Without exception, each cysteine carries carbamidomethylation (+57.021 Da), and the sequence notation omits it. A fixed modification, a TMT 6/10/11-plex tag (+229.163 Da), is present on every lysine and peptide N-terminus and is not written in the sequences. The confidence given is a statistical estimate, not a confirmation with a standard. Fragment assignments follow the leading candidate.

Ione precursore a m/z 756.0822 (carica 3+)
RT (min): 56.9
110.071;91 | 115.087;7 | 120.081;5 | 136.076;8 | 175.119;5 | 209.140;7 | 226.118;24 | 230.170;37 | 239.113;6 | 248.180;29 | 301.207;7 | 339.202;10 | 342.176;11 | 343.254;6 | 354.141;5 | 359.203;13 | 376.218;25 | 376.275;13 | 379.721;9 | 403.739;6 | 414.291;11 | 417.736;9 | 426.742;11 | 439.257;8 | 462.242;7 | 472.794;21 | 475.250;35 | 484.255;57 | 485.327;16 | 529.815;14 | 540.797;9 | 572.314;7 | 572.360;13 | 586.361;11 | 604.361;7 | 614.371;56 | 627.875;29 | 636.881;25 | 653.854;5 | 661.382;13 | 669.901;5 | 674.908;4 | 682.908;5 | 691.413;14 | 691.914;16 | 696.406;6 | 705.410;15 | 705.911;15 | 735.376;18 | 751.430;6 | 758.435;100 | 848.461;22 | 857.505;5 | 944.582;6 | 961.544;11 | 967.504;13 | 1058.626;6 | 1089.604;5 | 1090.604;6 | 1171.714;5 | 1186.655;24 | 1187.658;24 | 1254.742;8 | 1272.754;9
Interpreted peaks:
H immonium 110.071
Y immonium 136.076
y(1)+ 175.119
internal PQ 226.118
tag ion 230.170
internal HT 239.113
b(1)+ 301.207
internal LPQ 339.202
y(3)-NH3+ 342.176
internal HTD 354.141
y(3)+ 359.203
b(5)++ 376.218
b(2)+ 414.291
b(6)-H2O++ 417.736
b(6)++ 426.742
b(7)-H2O++ 475.250
b(7)++ 484.255
b(3)+ 485.327
b(8)++ 540.797
y(5)+ 572.314
b(4)+ 614.371
y(6)+ 735.376
b(5)+ 751.430
y(7)+ 848.461
y(8)+ 961.544
b(7)+ 967.504
y(9)+ 1089.604
y(9)+ isotope 1090.604
y(10)+ 1186.655
y(10)+ isotope 1187.658
Sequence: AIAEHTDLPQILYNVPSR
P(correct): 0.99
Next best: -
PTMs: only the fixed ones; Elemental formula: C99[13C]4H165N26[15N]O30; Error: -3.2 ppm; Explained intensity: 56%; Order taken from the database: N14-V15, P16-S17

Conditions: Digestion: trypsin.